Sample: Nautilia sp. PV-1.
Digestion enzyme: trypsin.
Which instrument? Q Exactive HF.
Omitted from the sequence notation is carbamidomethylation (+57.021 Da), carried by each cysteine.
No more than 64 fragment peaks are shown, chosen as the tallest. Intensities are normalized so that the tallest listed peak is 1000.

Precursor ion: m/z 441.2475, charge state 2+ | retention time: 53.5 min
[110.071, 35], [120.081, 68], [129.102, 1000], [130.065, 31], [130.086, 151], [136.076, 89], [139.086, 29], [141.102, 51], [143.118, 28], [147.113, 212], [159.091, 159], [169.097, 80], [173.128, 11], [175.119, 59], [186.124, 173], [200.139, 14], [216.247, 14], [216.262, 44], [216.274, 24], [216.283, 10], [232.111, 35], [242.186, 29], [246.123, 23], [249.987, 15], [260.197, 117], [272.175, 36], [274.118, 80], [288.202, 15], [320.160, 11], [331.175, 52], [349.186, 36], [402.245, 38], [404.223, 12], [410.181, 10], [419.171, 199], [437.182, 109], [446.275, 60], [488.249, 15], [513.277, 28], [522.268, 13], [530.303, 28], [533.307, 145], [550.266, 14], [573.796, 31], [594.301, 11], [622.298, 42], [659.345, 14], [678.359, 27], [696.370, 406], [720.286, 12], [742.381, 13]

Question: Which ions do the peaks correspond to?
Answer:
  147.113 y1
  260.197 y2
  446.275 y3
  533.307 y4
  696.370 y5
  186.124 b2
  349.186 b3
  622.298 b5
  129.102 y1-18
  130.086 y1-17
  242.186 y2-18
  678.359 y5-18
  404.223 y6-17^2+
  169.097 b2-17
  331.175 b3-18
  594.301 a5
  246.123 int SW-28
  274.118 int SW
  419.171 int YSW-18
  437.182 int YSW
  550.266 int YSWI
  136.076 immonium Y
  159.091 immonium W

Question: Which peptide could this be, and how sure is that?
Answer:
1. GKYSWIK (very high)